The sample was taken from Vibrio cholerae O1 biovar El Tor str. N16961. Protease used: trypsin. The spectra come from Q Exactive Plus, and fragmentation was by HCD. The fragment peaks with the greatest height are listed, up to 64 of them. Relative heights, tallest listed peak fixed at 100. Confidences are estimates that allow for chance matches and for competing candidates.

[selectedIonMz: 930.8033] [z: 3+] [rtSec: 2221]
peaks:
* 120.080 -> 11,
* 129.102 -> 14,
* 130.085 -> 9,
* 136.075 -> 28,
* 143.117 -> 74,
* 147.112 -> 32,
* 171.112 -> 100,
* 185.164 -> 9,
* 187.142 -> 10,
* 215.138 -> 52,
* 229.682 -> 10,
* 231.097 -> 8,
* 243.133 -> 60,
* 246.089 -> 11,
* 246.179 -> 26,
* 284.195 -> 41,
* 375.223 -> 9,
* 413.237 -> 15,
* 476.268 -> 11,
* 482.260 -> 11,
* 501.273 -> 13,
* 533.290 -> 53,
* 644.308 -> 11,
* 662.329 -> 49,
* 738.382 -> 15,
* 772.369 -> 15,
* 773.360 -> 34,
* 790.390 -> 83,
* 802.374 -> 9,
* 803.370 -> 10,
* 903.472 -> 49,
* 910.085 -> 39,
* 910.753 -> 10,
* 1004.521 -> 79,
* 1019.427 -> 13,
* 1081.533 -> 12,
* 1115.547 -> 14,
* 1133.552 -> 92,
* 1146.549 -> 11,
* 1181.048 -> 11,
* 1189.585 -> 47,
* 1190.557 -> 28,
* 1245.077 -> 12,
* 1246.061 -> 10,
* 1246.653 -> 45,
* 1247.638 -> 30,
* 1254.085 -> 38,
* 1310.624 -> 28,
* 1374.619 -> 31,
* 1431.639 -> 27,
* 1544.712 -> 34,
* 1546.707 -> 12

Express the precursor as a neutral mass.
In daltons, 2789.388, from (m/z − 1.00728) × 3.

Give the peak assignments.
- 147.112: y1
- 246.179: y2
- 375.223: y3
- 476.268: y4
- 533.290: y5
- 662.329: y6
- 790.390: y7
- 903.472: y8
- 1004.521: y9
- 1133.552: y10
- 1246.653: y11
- 1081.533: y19^2+
- 1189.585: y21^2+
- 1254.085: y22^2+
- 1310.624: y23^2+
- 171.112: b2
- 284.195: b3
- 413.237: b4
- 803.370: b8
- 1431.639: b13
- 1544.712: b14
- 129.102: y1-H2O
- 130.085: y1-NH3
- 772.369: y7-H2O
- 773.360: y7-NH3
- 1115.547: y10-H2O
- 1181.048: y21-NH3^2+
- 1245.077: y22-H2O^2+
- 482.260: b5-H2O
- 143.117: a2
- 187.142: int(TL-CO)
- 215.138: int(TL)
- 231.097: int(ET)
- 243.133: int(IE)

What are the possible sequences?
#1 AVIESESSVERDELLETLQEGTEVK 99%

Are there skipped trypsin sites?
Yes: after R11 (1 in all).